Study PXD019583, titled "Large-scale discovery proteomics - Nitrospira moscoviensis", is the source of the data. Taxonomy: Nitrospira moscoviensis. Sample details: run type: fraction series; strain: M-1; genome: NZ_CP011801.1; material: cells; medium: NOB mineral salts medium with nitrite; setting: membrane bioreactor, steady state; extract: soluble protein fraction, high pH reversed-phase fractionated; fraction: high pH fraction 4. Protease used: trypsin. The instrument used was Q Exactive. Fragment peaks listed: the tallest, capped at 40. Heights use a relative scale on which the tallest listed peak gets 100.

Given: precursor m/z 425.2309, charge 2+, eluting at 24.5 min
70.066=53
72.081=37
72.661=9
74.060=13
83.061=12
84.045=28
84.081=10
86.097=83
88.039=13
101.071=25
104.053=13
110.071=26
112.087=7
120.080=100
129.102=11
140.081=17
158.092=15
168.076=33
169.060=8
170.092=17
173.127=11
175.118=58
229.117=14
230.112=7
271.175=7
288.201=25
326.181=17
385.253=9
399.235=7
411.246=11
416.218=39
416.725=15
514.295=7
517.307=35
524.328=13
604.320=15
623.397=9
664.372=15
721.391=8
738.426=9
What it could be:
1. QGFTQLR | 0.99
Modified residues: none; Monoisotopic mass: 848.4505 Da; Source protein: Large ribosomal subunit protein bL21 (rplU, A0A0K2G982); Position in protein: 91-97; Taxon: Nitrospira moscoviensis; Order not fixed by the main ion series: T4-Q5
Fragment matches: y1 175.118, y2 288.201, y4 517.307, y5 664.372, y6 721.391, y2-NH3 271.175, y3-NH3 399.235, b2-H2O 168.076, b2-NH3 169.060, a1 101.071, a2 158.092, internal TQ 230.112, Imm-T 74.060, Imm-Q-NH3 84.045, Imm-L/I 86.097, Imm-R-NH3 112.087, Imm-F 120.080